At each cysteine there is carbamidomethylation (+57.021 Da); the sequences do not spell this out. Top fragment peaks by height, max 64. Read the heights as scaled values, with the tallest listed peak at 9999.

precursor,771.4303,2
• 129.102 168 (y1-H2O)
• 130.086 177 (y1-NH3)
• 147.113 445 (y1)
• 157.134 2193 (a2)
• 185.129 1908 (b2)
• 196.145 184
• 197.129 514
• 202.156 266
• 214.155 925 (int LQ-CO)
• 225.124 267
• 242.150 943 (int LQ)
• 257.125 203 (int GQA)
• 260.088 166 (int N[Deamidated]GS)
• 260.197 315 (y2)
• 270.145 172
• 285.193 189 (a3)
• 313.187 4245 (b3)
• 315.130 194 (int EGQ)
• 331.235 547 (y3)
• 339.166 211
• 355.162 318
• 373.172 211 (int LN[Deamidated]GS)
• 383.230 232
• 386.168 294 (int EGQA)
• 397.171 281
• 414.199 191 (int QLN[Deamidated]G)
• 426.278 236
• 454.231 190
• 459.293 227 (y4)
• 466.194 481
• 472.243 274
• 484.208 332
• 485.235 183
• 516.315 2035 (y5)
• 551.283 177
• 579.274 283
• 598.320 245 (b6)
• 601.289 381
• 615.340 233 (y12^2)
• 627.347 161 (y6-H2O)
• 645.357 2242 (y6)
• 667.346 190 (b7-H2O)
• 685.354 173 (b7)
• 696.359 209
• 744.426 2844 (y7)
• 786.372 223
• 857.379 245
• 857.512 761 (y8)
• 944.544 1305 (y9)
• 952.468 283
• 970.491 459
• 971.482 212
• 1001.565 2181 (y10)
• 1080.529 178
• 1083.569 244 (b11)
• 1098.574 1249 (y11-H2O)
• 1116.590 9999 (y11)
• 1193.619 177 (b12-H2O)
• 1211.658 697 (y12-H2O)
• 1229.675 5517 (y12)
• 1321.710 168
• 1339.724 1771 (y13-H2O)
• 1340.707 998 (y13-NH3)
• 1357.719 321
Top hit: ALQLN[Deamidated]GSIVEGQAIK
Posterior probability: 0.99
Elemental formula: C67H116N18O23; Calculated monoisotopic mass: 1540.8461 Da; Error: -0.0 ppm; Cleavages seen: 13 of 14; Organism: Trichoplusia ni; Observed mass: 1540.846 Da; Residues the ladder does not order: A1-L2

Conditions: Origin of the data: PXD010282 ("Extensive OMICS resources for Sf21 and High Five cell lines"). Species in the dataset: Spodoptera frugiperda and Trichoplusia ni. Sample details: strain: High Five; material: cells; extract: tryptic peptides, high pH reversed-phase prefractionated; method: MaxQuant Andromeda peak list, HCD FTMS. Enzymatic digestion was performed using trypsin. The peak lists were processed by MaxQuant, which moves fragments of known charge to their 1+ m/z.